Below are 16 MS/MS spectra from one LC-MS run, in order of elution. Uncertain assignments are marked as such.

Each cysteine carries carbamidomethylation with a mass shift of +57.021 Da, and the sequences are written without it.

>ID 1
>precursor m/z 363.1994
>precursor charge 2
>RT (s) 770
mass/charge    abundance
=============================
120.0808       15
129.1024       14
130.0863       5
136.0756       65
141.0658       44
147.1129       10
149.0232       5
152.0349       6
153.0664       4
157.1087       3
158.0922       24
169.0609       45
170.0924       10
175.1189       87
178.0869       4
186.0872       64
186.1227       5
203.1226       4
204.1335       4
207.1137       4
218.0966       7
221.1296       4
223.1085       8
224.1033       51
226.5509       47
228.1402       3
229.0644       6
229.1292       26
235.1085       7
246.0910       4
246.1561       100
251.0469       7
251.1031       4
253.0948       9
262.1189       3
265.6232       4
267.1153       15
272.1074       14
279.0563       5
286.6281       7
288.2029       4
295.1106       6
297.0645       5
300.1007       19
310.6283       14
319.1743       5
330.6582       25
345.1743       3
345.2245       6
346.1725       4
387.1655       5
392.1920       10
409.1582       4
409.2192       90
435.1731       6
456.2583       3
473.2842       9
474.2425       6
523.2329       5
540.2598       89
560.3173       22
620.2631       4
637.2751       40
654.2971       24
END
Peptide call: no reliable match
Observed mass: 724.384 Da

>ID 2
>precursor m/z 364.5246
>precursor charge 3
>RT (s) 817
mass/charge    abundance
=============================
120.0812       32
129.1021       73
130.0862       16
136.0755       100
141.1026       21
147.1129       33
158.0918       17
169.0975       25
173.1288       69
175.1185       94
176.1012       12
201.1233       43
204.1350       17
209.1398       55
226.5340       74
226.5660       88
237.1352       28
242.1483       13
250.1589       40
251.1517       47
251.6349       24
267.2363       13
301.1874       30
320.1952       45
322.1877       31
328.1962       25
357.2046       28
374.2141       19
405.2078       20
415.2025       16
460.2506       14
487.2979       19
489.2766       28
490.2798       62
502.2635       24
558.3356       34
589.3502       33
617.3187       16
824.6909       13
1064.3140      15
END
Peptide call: IHAPGNPTER
Probability correct: 0.85
Calculated monoisotopic mass: 1090.5520 Da
Observed mass: 1090.552 Da
Order not fixed by the main ion series: I1-H2, P4-N6, T8-E9
Ion assignments: 158.0918 y1-NH3, 175.1185 y1, 251.1517 b2, 251.6349 y4^2, 322.1877 b3, 405.2078 y3, 502.2635 y4

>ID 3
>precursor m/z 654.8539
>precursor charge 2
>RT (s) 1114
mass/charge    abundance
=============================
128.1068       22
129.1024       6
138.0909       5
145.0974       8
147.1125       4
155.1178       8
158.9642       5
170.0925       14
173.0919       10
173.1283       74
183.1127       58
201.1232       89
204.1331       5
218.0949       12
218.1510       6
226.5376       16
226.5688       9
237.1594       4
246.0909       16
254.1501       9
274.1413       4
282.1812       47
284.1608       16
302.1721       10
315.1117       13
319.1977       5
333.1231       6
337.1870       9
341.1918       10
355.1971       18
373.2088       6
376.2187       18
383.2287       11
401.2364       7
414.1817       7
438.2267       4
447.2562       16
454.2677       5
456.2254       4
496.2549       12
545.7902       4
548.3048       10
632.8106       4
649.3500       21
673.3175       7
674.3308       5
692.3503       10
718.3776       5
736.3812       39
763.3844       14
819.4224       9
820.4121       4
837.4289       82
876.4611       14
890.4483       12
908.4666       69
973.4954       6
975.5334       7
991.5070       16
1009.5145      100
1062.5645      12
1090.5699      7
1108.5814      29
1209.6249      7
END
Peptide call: not identified
Observed mass: 1307.693 Da

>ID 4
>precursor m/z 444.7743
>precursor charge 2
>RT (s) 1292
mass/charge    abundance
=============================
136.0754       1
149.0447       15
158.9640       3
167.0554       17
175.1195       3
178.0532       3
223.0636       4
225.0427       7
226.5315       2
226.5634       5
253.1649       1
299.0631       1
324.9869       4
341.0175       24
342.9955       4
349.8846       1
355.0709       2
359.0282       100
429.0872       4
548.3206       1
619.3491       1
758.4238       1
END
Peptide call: LRAPLYR
Probability correct: 0.80
Observed mass: 887.534 Da
Ion assignments: 136.0754 imm Y, 175.1195 y1, 253.1649 b2-NH3, 548.3206 y4, 619.3491 y5, 758.4238 y6-NH3

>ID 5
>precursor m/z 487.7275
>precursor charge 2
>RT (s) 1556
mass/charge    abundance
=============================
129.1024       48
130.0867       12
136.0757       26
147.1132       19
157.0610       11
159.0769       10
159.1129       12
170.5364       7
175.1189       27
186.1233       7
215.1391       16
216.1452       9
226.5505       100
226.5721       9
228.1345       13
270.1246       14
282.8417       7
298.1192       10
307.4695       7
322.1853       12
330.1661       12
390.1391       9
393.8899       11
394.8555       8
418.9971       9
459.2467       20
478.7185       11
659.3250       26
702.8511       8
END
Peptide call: EWAEHFR
Probability correct: 0.75
Observed mass: 973.440 Da
Ion assignments: 175.1189 y1, 298.1192 b2-H2O, 322.1853 y2, 330.1661 y5^2, 459.2467 y3, 478.7185 precursor-H2O^2, 659.3250 y5

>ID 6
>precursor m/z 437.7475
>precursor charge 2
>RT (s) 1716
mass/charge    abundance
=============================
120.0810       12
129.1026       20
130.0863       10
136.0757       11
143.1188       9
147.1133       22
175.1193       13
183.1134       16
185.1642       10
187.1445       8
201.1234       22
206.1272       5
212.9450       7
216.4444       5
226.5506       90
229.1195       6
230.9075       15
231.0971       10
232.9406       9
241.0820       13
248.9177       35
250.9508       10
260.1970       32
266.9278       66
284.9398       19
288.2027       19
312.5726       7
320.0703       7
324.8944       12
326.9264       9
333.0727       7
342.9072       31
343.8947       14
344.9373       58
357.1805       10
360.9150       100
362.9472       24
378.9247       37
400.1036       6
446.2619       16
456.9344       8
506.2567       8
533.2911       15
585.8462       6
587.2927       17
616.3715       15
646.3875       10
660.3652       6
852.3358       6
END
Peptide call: EVLSGELK
Probability correct: 0.85
Calculated monoisotopic mass: 873.4807 Da
Protein match: RRM domain-containing protein (FOMPIDRAFT_1146333, S8EB96)
Observed mass: 873.480 Da
Order not fixed by the main ion series: E1-V2, G5-E6
Ion assignments: 129.1026 y1-H2O, 130.0863 y1-NH3, 147.1133 y1, 201.1234 a2, 229.1195 b2, 260.1970 y2, 446.2619 y4, 533.2911 y5, 646.3875 y6

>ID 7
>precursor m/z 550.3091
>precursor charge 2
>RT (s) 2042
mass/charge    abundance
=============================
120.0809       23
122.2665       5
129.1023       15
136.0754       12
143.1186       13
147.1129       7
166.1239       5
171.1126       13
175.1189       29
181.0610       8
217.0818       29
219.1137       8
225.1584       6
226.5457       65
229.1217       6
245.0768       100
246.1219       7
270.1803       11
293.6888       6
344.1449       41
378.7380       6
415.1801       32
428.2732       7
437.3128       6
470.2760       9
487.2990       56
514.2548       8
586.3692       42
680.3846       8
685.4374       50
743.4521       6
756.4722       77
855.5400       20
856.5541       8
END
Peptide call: EGVEVQLLGR
Probability correct: 0.30
Observed mass: 1098.604 Da
Ion assignments: 175.1189 y1, 293.6888 y5^2, 415.1801 b4, 514.2548 b5, 586.3692 y5, 685.4374 y6

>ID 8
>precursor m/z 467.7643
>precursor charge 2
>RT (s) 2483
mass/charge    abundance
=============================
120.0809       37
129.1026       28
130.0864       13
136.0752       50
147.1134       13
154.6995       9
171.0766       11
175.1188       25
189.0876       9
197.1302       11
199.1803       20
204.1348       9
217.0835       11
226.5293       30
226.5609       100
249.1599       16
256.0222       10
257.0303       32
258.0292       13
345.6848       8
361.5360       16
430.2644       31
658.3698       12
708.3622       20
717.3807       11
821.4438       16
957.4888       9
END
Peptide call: no reliable match
Observed mass: 933.514 Da

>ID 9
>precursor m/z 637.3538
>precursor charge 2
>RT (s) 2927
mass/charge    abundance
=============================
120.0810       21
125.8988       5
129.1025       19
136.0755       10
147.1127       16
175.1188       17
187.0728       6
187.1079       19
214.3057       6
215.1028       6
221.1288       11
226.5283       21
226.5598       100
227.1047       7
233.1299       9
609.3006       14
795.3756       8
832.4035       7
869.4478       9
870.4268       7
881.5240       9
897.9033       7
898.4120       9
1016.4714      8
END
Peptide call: not identified
Observed mass: 1272.693 Da

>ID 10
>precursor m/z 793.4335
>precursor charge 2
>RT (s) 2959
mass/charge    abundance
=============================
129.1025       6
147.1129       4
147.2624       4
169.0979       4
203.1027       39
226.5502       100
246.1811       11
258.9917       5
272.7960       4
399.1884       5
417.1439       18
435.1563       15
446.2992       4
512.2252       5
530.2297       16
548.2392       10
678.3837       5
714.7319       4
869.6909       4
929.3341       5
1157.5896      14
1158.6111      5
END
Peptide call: KWLTTLPQDIQDK
Probability correct: 0.55
Observed mass: 1584.852 Da
Ion assignments: 129.1025 y1-H2O, 147.1129 y1, 1158.6111 y10

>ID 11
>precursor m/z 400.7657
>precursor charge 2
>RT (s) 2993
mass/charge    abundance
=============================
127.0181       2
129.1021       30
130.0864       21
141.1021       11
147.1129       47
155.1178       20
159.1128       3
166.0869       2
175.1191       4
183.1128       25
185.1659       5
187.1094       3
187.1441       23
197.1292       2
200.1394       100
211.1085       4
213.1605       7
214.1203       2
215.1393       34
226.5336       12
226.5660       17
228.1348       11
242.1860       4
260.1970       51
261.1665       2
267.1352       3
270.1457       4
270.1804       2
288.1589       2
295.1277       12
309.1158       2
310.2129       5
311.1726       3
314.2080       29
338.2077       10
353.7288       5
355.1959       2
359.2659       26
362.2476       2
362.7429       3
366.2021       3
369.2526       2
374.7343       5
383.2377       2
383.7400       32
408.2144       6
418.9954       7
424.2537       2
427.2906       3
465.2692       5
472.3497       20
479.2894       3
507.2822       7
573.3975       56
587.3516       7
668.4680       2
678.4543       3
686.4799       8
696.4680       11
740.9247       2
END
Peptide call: NLTLVLK
Probability correct: 0.98
Calculated monoisotopic mass: 799.5167 Da
Observed mass: 799.517 Da
Order not fixed by the main ion series: none
Ion assignments: 129.1021 y1-H2O, 130.0864 y1-NH3, 147.1129 y1, 185.1659 int LV-CO, 187.1441 int LT-CO, 197.1292 int LT-H2O, 200.1394 a2, 211.1085 b2-NH3, 213.1605 int LV, 215.1393 int LT, 228.1348 b2, 242.1860 y2-H2O, 260.1970 y2, 311.1726 b3-H2O, 314.2080 int TLV, 359.2659 y3, 424.2537 b4-H2O, 427.2906 int LTLV, 472.3497 y4, 573.3975 y5, 668.4680 y6-H2O, 686.4799 y6

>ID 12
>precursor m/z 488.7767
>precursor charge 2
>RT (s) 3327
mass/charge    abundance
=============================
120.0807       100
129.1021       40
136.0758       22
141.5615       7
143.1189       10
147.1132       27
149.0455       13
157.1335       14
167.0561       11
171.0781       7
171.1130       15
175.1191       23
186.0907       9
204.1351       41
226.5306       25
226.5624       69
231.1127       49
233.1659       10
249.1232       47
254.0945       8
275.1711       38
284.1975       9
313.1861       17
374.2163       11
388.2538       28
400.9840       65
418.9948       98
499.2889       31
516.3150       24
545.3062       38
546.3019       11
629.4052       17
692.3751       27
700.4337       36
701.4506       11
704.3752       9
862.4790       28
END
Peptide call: no reliable match
Observed mass: 975.539 Da

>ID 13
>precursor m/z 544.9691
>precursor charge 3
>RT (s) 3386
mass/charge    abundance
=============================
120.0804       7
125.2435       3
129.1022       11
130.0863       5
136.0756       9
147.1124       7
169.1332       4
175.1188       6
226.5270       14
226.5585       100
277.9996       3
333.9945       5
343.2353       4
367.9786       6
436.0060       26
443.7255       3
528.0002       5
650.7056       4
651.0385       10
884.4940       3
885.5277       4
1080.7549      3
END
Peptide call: KGVFSVMHYLQPVK
Probability correct: 0.90
Calculated monoisotopic mass: 1631.8858 Da
Observed mass: 1631.885 Da
Order not fixed by the main ion series: K1-M7, Y9-Q11, P12-V13
Ion assignments: 120.0804 imm F, 129.1022 y1-H2O, 130.0863 y1-NH3, 136.0756 imm Y, 147.1124 y1, 343.2353 y3, 443.7255 b8^2, 884.4940 y7

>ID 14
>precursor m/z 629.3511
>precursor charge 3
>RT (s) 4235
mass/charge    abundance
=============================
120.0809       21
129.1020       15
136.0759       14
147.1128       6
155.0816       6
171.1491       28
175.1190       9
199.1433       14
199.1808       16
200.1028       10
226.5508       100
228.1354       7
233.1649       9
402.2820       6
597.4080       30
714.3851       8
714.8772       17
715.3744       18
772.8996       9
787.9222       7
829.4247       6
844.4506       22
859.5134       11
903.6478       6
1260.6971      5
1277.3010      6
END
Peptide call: VVANELDSAKFDPLLVR
Probability correct: 0.90
Calculated monoisotopic mass: 1885.0309 Da
Observed mass: 1885.031 Da
Order not fixed by the main ion series: A3-L6, D7-K10, F11-D12, P13-V16
Ion assignments: 120.0809 imm F, 171.1491 a2, 175.1190 y1, 199.1433 b2, 597.4080 y5, 844.4506 y15^2, 859.5134 y7, 1260.6971 y11

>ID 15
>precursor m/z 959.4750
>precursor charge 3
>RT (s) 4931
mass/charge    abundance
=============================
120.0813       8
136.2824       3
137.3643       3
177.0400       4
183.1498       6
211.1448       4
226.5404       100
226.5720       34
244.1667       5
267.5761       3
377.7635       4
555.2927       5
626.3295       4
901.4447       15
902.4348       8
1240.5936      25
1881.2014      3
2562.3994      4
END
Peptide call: no reliable match
Observed mass: 2875.403 Da

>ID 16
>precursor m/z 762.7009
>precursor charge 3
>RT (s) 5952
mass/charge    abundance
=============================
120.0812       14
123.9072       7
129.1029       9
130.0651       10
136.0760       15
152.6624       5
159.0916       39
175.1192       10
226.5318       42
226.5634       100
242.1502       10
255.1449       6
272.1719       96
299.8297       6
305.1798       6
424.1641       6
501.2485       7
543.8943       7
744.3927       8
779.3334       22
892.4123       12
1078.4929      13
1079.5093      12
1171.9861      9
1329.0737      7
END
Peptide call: WEEFIYVLQWLYDNDPR
Probability correct: 0.90
Calculated monoisotopic mass: 2285.0793 Da
Protein match: DUF1680-domain-containing protein (FOMPIDRAFT_1063456, S8DJ47)
Observed mass: 2285.081 Da
Order not fixed by the main ion series: W1-Q9, Y12-D13, N14-D15
Ion assignments: 120.0812 imm F, 136.0760 imm Y, 159.0916 imm W, 175.1192 y1, 242.1502 int LQ, 255.1449 y2-NH3, 272.1719 y2, 501.2485 y4, 779.3334 y6, 892.4123 y7, 1078.4929 y8

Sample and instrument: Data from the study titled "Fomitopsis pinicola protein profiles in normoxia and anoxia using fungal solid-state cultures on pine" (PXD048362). Source species: Fomitopsis pinicola. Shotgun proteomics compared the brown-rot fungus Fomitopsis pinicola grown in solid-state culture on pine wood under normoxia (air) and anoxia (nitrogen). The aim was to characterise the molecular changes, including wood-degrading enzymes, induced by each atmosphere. The proteins were cleaved with trypsin. Spectra from Orbitrap Exploris 480.